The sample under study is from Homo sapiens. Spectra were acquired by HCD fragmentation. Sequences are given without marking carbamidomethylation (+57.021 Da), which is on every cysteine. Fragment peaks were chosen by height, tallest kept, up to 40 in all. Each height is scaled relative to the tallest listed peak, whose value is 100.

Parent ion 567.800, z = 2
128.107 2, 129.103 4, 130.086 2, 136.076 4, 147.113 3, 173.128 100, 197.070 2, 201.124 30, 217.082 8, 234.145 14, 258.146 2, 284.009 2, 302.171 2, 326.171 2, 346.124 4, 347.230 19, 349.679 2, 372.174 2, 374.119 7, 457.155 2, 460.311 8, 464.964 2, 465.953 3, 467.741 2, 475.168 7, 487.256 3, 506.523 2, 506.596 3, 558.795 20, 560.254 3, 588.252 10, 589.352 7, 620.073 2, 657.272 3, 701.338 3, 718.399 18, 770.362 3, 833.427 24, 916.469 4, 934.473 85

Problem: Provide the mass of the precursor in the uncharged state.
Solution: 1133.585 Da, which is the difference m/z − 1.00728 multiplied by 2.

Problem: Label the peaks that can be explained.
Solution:
147.113,y1
234.145,y2
347.230,y3
460.311,y4
589.352,y5
718.399,y6
833.427,y7
934.473,y8
467.741,y8²⁺
201.124,b2
302.171,b3
129.103,y1-H2O
130.086,y1-NH3
916.469,y8-H2O
657.272,b6-H2O
770.362,b7-H2O
173.128,a2
558.795,precursor-H2O²⁺
217.082,int TD
346.124,int TDE
372.174,int EEI
374.119,int DEE
475.168,int TDEE

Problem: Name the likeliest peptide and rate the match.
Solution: SLTDEEILSK
Assignment confidence: 0.99

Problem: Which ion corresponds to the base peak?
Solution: The signal at m/z 173.128 is annotated a2: the first 2 residues (SL), charge 1+, minus CO.

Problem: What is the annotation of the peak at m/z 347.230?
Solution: The annotation at m/z 347.230 is y3, which stands for the last 3 residues (LSK), charge 1+.

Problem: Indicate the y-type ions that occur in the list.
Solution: y1, y2, y3, y4, y5, y6, y7 and y8.

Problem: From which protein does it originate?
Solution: Synaptotagmin-17 (SYT17, Q9BSW7), residues 173 to 182.